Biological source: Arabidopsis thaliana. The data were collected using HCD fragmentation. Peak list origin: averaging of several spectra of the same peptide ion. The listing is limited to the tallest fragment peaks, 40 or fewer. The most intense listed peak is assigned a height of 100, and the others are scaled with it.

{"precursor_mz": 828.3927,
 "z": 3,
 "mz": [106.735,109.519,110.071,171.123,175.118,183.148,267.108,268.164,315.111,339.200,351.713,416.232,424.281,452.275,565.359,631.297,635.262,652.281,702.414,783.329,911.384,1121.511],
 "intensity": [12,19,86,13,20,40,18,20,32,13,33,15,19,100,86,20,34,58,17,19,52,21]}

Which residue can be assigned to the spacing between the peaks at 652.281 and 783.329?
Observed difference: 131.048. Matching residue: methionine (M). Residue mass: 131.040.

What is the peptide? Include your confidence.
[iTRAQ8plex]-FIHEGEEDTPIGAMPGC[Carbamidomethyl]YR 0.99

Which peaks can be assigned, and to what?
110.071 → immonium H
175.118 → y1
267.108 → int. HE
268.164 → int. PIG
315.111 → int. PGC[Carbamidomethyl]
339.200 → int. PIGA
351.713 → b3++
416.232 → b4++
424.281 → a1
452.275 → b1
565.359 → b2
631.297 → b8++
635.262 → y5-NH3
652.281 → y5
702.414 → b3
783.329 → y6
911.384 → y8
1121.511 → y10

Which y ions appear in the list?
y1, y5, y6, y8 and y10.